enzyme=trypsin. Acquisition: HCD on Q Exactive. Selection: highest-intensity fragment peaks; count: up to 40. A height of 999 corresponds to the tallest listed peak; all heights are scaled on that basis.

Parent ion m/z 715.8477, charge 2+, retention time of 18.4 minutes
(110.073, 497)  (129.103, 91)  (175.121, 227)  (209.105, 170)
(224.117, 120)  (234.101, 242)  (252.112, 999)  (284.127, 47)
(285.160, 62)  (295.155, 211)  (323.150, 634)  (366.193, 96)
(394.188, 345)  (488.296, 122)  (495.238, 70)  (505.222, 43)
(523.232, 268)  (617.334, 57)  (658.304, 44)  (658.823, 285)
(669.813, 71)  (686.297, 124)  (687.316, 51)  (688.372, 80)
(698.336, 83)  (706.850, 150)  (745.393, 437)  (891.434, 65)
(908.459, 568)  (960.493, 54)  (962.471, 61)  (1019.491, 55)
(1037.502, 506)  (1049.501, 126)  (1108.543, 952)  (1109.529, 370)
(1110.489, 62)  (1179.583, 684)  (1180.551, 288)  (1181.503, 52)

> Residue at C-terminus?
Arginine, symbol R.

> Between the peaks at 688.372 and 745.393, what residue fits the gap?
The gap is 57.021, which matches glycine (G), residue mass 57.021.

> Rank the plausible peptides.
GGHAAEYGAEALER, 99%

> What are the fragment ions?
b3 252.11; y10 1108.54; y11 1179.58; b4 323.15; y8 908.46; y9 1037.50; H immonium 110.07; y7 745.39; b5 394.19; y12++ 658.82; b6 523.23; b3-H2O 234.10; y1 175.12; a4 295.16; int. HA 209.11; b7 686.30; a3 224.12; a5 366.19; y6 688.37; a6 495.24; y8-NH3 891.43; y5 617.33; y9-H2O 1019.49; a7 658.30; b6-H2O 505.22